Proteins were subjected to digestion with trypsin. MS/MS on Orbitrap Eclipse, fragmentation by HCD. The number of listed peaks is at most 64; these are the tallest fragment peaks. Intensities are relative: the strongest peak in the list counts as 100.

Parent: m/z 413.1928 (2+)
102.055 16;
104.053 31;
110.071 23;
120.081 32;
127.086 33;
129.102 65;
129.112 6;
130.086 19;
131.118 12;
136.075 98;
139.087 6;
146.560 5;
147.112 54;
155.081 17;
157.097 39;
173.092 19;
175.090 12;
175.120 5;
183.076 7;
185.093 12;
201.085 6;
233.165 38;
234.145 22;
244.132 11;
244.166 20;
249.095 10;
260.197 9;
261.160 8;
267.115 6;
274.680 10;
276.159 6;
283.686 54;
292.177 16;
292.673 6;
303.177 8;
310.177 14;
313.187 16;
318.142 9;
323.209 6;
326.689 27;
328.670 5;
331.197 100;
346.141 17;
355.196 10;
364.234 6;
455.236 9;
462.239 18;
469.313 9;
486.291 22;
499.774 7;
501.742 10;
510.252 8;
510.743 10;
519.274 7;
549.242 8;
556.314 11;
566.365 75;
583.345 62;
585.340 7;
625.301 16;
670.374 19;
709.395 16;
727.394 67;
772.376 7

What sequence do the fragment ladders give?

Charge 2+ and m/z 413.1928 put the neutral mass of the precursor at 824.371 Da.

y ions in order from the C-terminus, measured from water plus a proton (19.018):
y1 147.112: +128.094 = K
y2 234.145: +87.033 = S
y3 331.197: +97.052 = P
y4 462.239: +131.042 = M
y5 625.301: +163.062 = Y
Delta (MH+ - last y): 200.08 = a gap that could be A + E

Reading, N- to C-terminus: {200.08}YMPSK (unresolved stretches are given as masses).

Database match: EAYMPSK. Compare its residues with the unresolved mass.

200.08: EA, 200.080 by calculation
The peptide's calculated mass is 824.374 Da.

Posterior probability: 99%
Labelled peaks: 102.055 (a(1)), 104.053 (imm. M), 129.102 (y(1)-H2O), 130.086 (y(1)-NH3), 136.075 (imm. Y), 147.112 (y(1)), 173.092 (a(2)), 183.076 (b(2)-H2O), 201.085 (b(2)), 234.145 (y(2)), 313.187 (y(3)-H2O), 331.197 (y(3)), 346.141 (b(3)-H2O), 462.239 (y(4)), 625.301 (y(5))
Probably mixed in: VGSPPLEK, charge 2, m/z 413.73; its peaks: 157.097 (b(2)), 486.291 (y(4)), 583.345 (y(5)), 670.374 (y(6)), 727.394 (y(7))